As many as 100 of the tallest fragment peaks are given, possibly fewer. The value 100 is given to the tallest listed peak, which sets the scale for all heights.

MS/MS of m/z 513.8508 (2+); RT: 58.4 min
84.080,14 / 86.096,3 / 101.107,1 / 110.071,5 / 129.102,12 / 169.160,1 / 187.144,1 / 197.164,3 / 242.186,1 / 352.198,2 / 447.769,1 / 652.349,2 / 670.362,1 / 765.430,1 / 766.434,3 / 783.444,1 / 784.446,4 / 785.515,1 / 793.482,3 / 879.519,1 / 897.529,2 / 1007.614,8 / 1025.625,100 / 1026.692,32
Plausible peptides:
1) KIIIKVVDV (0.30)
2) KLKLLLADL (0.25)
3) something else (0.45)
More than one peptide fits the precursor and some of the fragments.
Assignments (first sequence):
* 84.080 = immonium K-NH3
* 86.096 = immonium L/I
* 101.107 = a1
* 242.186 = b2
* 785.515 = y7
* 1026.692 = p

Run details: Material from Homo sapiens was analysed. Conditions of this sample: run type: fraction series; strain: SK-N-MC expressing HLA-A*02:01; material: cells; health: Ewing sarcoma; treatment: untreated; extract: HLA class I peptides (bb7.2 immunoprecipitation); fraction: 3. The analysis was done without digesting the sample with a protease. These spectra were measured on Orbitrap Fusion.